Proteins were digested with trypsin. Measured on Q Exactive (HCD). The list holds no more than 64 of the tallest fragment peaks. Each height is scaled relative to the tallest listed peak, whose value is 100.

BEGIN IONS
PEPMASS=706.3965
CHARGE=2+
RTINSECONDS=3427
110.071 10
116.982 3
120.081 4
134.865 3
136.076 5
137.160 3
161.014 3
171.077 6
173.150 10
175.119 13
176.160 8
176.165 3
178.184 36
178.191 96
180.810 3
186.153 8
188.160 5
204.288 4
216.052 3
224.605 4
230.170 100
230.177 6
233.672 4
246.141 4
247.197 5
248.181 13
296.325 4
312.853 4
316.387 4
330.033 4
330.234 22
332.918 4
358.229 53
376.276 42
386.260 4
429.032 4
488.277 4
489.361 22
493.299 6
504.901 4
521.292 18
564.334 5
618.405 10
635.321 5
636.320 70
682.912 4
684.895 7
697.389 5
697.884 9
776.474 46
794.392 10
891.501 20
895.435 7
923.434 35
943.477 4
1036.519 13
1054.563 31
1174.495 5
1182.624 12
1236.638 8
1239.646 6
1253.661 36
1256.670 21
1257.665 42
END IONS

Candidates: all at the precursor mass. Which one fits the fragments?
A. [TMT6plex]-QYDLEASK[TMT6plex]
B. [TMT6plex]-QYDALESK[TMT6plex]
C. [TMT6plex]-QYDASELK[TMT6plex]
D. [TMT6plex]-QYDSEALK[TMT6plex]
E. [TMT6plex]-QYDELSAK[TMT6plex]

Final answer: C, [TMT6plex]-QYDASELK[TMT6plex].

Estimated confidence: very strong, 99%
Fragment matches: 136.076 [imm(Y)] | 230.170 [cleaved tag] | 330.234 [a1] | 358.229 [b1] | 376.276 [y1] | 489.361 [y2] | 493.299 [a2] | 521.292 [b2] | 618.405 [y3] | 636.320 [b3] | 697.389 [parent-H2O^2+] | 697.884 [parent-NH3^2+] | 776.474 [y5] | 794.392 [b5] | 891.501 [y6] | 895.435 [a6] | 923.434 [b6] | 1036.519 [b7] | 1054.563 [y7]